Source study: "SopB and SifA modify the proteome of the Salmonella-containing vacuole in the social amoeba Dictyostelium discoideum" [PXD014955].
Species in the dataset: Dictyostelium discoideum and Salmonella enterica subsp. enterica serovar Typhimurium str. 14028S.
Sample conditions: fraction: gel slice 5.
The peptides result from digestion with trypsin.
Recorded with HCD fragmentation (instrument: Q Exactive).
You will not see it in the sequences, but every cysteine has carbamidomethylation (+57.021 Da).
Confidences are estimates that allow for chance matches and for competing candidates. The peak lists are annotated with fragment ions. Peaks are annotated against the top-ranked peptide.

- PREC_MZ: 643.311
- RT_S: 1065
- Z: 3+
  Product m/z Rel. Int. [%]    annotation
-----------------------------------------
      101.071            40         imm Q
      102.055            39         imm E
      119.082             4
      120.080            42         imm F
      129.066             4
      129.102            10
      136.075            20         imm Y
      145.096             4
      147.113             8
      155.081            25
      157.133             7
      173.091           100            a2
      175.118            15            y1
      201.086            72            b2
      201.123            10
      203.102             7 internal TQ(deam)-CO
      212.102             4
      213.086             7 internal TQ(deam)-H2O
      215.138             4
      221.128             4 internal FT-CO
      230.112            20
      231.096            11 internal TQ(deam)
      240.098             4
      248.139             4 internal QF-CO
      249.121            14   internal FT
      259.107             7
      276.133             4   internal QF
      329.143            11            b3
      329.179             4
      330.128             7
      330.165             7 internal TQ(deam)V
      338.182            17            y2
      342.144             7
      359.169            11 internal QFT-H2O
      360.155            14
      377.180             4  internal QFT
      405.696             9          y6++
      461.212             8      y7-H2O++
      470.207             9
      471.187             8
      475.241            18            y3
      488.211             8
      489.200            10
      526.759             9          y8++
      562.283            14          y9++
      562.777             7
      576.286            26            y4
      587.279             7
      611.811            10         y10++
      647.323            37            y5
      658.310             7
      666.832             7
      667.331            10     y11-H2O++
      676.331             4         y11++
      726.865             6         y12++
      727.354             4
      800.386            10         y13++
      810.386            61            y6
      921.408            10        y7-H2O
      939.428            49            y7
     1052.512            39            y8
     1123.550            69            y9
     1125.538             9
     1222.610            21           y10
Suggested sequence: AEQFTQ(deam)VALEYATHYR, firm
Elemental formula: C87H126N22O28; From protein: Lysosomal alpha-mannosidase (manA, P34098); Location: 266-281; Observed mass: 1926.911 Da; Residues the ladder does not order: A1-E2